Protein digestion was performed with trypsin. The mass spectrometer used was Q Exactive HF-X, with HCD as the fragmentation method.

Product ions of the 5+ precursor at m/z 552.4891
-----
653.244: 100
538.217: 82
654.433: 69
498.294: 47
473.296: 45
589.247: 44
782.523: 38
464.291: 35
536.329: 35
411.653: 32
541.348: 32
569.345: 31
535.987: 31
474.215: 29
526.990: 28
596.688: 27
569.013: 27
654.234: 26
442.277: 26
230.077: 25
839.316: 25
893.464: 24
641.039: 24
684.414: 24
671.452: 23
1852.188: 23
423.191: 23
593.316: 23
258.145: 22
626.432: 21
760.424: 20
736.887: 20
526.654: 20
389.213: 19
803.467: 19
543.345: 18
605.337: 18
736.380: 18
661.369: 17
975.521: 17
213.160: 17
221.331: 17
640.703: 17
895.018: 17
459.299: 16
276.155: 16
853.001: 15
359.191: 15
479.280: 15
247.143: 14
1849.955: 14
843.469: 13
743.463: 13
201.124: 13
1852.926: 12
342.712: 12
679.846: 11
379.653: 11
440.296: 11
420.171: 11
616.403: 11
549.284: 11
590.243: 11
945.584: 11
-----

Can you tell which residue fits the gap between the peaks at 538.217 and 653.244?
The interval measures 115.027 and matches aspartate (D), residue mass 115.027.

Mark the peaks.
  276.155 y2
  423.191 y3
  538.217 y4
  653.244 y5
  839.316 y6
  420.171 y6^2
  440.296 b4
  541.348 b5
  654.433 b6
  782.523 b7
  945.584 b8
  473.296 b8^2
  853.001 b15^2
  569.013 b15^3
  640.703 b17^3
  258.145 y2-H2O
  359.191 y3-CH4SO
  589.247 y5-CH4SO
  411.653 y6-NH3^2
  464.291 b8-H2O^2
  895.018 b16-NH3^2
  626.432 a6
  569.345 b15^3 M+1
  641.039 b17^3 M+1

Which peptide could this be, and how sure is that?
{"RGILTLKYPIEHGIITNWDDM[+15.9949]EK": "high"}